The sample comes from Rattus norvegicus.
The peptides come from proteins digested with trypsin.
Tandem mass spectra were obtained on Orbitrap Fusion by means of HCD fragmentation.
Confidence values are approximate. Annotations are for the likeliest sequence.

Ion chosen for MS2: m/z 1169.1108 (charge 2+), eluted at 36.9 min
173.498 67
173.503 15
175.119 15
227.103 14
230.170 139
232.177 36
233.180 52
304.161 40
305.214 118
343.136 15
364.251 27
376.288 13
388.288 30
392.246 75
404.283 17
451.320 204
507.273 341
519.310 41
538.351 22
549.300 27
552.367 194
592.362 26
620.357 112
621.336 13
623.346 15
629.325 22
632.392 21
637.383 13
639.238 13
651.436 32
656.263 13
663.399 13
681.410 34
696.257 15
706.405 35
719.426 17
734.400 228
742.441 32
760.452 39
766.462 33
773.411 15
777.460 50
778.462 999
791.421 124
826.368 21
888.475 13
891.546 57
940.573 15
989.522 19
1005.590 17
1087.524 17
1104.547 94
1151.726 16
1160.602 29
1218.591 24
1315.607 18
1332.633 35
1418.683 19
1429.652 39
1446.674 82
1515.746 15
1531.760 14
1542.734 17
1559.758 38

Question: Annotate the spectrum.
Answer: 451.320 [y1 +K[+304.2071]], 552.367 [y2 +T], 681.410 [y3 +E], 778.462 [y4 +P], 891.546 [y5 +I], 1005.590 [y6 +N], 392.246 [b1 +[+304.2071]-S], 507.273 [b2 +D], 620.357 [b3 +L], 734.400 [b4 +N], 791.421 [b5 +G], 888.475 [b6 +P], 989.522 [b7 +T], 1104.547 [b8 +D], 1218.591 [b9 +N], 1332.633 [b10 +N], 1446.674 [b11 +N], 1559.758 [b12 +I], 663.399 [y3-H2O], 760.452 [y4-H2O], 773.411 [b5-H2O], 1087.524 [b8-NH3], 1315.607 [b10-NH3], 1429.652 [b11-NH3], 1542.734 [b12-NH3], 364.251 [a1], 592.362 [a3], 706.405 [a4], 1418.683 [a11], 1531.760 [a12], 1160.602 [precursor-NH3 2+], 227.103 [int(PE)], 343.136 [int(NNN)], 656.263 [int(PTDNNN)], 305.214 [cleaved tag]

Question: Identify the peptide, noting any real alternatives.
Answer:
1. [+304.2071]-SDLNGPTDNNNIPETK[+304.2071] (prob. 99%)

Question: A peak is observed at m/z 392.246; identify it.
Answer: m/z 392.246 is assigned as b1, that is, the first residue (S), charge 1+.

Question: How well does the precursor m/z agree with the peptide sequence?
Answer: Computed m/z 1169.1125, giving -1.5 ppm error.